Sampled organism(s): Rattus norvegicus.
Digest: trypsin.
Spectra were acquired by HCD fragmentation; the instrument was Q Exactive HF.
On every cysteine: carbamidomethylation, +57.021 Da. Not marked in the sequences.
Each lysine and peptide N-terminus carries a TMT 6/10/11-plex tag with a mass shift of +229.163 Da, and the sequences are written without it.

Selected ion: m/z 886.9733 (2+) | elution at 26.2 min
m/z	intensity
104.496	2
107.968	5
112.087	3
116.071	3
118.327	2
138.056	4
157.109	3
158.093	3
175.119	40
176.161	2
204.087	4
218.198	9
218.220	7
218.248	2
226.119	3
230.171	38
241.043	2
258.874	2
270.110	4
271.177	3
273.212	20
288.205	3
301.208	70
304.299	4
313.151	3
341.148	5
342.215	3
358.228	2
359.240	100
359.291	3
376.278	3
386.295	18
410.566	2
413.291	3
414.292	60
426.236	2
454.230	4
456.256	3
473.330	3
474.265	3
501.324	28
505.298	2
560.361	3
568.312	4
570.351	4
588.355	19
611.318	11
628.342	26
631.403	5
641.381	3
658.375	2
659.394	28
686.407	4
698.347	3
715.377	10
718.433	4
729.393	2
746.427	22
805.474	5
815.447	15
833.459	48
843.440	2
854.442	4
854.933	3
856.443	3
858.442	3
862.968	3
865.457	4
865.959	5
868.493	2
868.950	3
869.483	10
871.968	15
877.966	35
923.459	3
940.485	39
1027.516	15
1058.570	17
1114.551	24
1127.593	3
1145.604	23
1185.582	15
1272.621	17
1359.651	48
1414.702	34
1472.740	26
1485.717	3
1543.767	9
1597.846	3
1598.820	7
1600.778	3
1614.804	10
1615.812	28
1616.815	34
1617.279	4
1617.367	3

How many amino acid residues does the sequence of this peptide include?
Residue count: 16.

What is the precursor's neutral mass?
The expression (m/z − 1.00728) × 2 evaluates to 1771.932 Da.

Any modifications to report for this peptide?
No, none.

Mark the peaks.
m/z 112.087: Imm-R-NH3
m/z 157.109: y1-H2O
m/z 158.093: y1-NH3
m/z 175.119: y1
m/z 226.119: internal PQ
m/z 230.171: tag ion
m/z 270.110: internal PGD
m/z 271.177: y2-NH3
m/z 273.212: a1
m/z 288.205: y2
m/z 301.208: b1
m/z 313.151: internal SPQ
m/z 341.148: internal PGDA
m/z 342.215: y3-NH3
m/z 359.240: y3
m/z 386.295: a2
m/z 414.292: b2
m/z 454.230: internal PGDAL
m/z 456.256: y4-H2O
m/z 473.330: a3
m/z 474.265: y4
m/z 501.324: b3
m/z 560.361: a4
m/z 570.351: b4-H2O
m/z 588.355: b4
m/z 611.318: y6-NH3
m/z 628.342: y6
m/z 631.403: a5
m/z 641.381: b5-H2O
m/z 659.394: b5
m/z 698.347: y7-NH3
m/z 715.377: y7
m/z 718.433: a6
m/z 746.427: b6
m/z 815.447: b7-H2O
m/z 833.459: b7
m/z 843.440: y8
m/z 877.966: p-H2O^2
m/z 923.459: y9-NH3
m/z 940.485: y9
m/z 1027.516: y10
m/z 1058.570: b9
m/z 1114.551: y11
m/z 1127.593: b10-H2O
m/z 1145.604: b10
m/z 1185.582: y12
m/z 1272.621: y13
m/z 1359.651: y14
m/z 1414.702: b13
m/z 1472.740: y15
m/z 1598.820: b15

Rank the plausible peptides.
AISSASSPQSPGDALR
Reliability: 0.99